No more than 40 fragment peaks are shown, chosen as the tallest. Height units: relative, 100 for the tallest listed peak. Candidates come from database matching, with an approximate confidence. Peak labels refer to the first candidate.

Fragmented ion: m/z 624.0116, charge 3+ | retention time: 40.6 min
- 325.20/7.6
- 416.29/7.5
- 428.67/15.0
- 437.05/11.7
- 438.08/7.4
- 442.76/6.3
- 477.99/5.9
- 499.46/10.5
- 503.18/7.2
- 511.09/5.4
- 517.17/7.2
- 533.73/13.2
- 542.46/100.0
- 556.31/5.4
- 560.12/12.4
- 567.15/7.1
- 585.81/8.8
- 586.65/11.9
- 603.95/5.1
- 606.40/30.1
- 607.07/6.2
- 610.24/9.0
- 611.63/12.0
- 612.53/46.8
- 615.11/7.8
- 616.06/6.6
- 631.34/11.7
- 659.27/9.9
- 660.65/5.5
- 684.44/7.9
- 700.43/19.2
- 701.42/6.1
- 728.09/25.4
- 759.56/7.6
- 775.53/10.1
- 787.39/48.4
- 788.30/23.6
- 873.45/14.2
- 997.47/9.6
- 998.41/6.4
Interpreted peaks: y3+ = 416.29; y7++ = 437.05; b7++ = 499.46; y4+ = 517.17; y9-NH3++ or y9-H2O++ = 533.73; y9++ = 542.46; b8++ = 556.31; y10++ = 585.81; b9-H2O++ = 611.63; y5+ = 631.34; b4+ = 700.43; b4+ 13C = 701.42; b11++ = 728.09; b12-H2O++ = 775.53; b5+ = 787.39; b5+ 13C = 788.30; y7+ = 873.45; b7+ = 997.47; b7+ 13C = 998.41
Peptide: (+229.16)-EDLLSPINQNTLQR
Estimated confidence: 99%
Competing matches: none found
Modified residues: a TMT 6/10/11-plex tag on the N-terminus
Formula: C77[13C]4H137N22[15N]O27
Calculated mass: 1869.0159 Da
Precursor mass error: -1.6 ppm
Intensity explained: 61%
Species: Homo sapiens
Neutral mass: 1869.013 Da
Stretches of unproven order: E1-L4, P6-I7, L12-R14

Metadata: The sample comes from Homo sapiens. Proteolytic enzyme: trypsin. Frag. method: CID. Low-resolution MS/MS; allow 0.5 m/z on fragment masses.